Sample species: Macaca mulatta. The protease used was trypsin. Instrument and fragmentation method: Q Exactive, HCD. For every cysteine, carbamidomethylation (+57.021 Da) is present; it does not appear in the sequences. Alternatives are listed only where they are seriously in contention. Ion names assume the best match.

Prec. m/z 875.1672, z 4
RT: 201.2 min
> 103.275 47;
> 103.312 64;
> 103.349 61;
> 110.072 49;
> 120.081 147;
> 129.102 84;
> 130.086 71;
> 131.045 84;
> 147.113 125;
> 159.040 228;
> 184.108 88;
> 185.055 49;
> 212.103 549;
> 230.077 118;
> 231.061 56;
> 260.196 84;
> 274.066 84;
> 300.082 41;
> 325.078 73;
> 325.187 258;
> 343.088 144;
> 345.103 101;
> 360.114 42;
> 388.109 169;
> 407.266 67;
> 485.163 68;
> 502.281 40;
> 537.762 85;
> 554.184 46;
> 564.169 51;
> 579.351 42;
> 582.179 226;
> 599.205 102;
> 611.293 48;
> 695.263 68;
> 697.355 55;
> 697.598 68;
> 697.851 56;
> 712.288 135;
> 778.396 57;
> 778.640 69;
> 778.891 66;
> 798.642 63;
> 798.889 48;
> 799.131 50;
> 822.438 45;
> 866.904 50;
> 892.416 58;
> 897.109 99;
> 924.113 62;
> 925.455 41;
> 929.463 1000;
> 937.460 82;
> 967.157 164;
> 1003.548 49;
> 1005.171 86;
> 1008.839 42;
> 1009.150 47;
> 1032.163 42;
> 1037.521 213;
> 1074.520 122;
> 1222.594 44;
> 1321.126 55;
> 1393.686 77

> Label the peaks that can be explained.
147.11 -> y1+, 260.20 -> y2+, 407.27 -> y3+, 579.35 -> y5+, 822.44 -> y7+, 937.46 -> y8+, 1074.52 -> y9+, 537.76 -> y9++, 611.29 -> y10++, 1393.69 -> y12+, 892.42 -> y15++, 897.11 -> y23+++, 929.46 -> y24+++, 967.16 -> y25+++, 1005.17 -> y26+++, 1037.52 -> y27+++, 778.40 -> y27++++, 159.04 -> b1+, 274.07 -> b2+, 388.11 -> b3+, 485.16 -> b4+, 599.21 -> b5+, 712.29 -> b6+, 129.10 -> y1-H2O+, 130.09 -> y1-NH3+, 582.18 -> b5-NH3+, 695.26 -> b6-NH3+, 131.05 -> a1+, 360.11 -> a3+, 184.11 -> internal NP-CO, 212.10 -> internal NP, 230.08 -> internal DN, 325.19 -> internal PNL, 110.07 -> immonium H, 120.08 -> immonium F, 778.64 -> y27++++ isotope, 778.89 -> y27++++ 2nd isotope

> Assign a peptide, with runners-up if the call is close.
(carb)-DDNPNLPPLVRPEVDVMCTAFHDNEATFLK (85%) or anything else (15%)